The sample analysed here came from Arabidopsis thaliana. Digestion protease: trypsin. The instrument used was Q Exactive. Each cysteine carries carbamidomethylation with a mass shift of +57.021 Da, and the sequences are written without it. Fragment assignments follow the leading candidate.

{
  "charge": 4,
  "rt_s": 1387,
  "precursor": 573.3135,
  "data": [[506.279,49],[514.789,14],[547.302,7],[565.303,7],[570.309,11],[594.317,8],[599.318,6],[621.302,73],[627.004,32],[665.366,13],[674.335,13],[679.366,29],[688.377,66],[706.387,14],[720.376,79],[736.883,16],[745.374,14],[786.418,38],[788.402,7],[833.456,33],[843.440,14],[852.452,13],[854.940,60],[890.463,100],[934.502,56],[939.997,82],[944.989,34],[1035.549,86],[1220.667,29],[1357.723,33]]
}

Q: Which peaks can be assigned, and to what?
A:
  506.279 y4
  621.302 y5 +D
  720.376 y6 +V
  833.456 y7 +L
  934.502 y8 +T
  1035.549 y9 +T
  1220.667 y11 +GK
  1357.723 y12 +H
  679.366 y12++
  736.883 y13++ +D
  786.418 y14++ +V
  854.940 y15++ +H
  890.463 y16++ +A
  939.997 y17++ +V
  627.004 y17+++
  688.377 y19+++ +AI

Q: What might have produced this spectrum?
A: NIAIVAHVDHGKTTLVDSMLR, probability 99%

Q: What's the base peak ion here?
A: The ion observed at m/z 890.463 is y16++. It represents the last 16 residues (AHVDHGKTTLVDSMLR), charge 2+.

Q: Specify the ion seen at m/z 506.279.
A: Ion: y4. m/z: 506.279. Corresponds to the last 4 residues (SMLR), charge 1+.

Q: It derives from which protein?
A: Putative elongation factor TypA-like SVR3, chloroplastic (SVR3, F4K410), residues 84 to 104 (not unique: other genes encoding it, 2).